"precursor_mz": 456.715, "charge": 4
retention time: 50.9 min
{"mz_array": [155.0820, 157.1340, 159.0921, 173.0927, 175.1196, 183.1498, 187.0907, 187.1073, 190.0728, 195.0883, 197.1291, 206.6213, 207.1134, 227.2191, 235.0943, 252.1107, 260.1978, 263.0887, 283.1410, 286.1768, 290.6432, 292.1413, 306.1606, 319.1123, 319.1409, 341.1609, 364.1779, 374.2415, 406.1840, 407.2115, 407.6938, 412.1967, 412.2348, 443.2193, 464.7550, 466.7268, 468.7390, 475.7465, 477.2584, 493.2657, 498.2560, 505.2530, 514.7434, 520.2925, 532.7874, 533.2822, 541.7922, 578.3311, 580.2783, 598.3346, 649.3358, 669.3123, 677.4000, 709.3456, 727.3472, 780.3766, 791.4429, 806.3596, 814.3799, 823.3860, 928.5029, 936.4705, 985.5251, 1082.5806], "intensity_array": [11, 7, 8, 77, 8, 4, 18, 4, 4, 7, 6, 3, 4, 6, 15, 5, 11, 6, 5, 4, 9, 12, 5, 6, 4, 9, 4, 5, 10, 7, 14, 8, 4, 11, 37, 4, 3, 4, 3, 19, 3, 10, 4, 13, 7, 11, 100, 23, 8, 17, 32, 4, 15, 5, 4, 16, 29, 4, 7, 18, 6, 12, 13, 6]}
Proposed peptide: GPWVNQNDVSFHHMR - 90%
Mods: none
Theoretical neutral mass: 1822.8322 Da
Share of listed intensity explained: 14%
Backbone bonds with an ion: 9 of 14
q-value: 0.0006
Protein's organism: Danio rerio
Observed mass: 1822.831 Da
Residues whose order the peaks leave open: G1-P2, V4-N7, D8-V9
Fragment ions: y6^2+ at 407.69; y3 at 443.22; b2 at 155.08; b3 at 341.16; y4^2+ at 290.64; y1 at 175.12; y4 at 580.28; Imm-W at 159.09; y6 at 814.38; y2 at 306.16; y5 at 727.35; y5^2+ at 364.18; y8^2+ at 514.74
Probable second peptide in the scan: MMEIMTR [z=2] - b2 at 263.09; y3 at 407.21; y4 at 520.29; y5 at 649.34; y6 at 780.38

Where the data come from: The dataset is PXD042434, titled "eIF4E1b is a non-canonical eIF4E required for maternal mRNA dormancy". The origin of the sample is Danio rerio. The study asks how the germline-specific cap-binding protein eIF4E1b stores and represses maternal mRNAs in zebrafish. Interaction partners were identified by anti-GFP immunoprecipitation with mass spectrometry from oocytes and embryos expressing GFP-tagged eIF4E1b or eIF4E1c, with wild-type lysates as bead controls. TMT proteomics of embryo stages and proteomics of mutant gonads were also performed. Peptides were generated by digestion with trypsin. Ion dissociation was performed by HCD.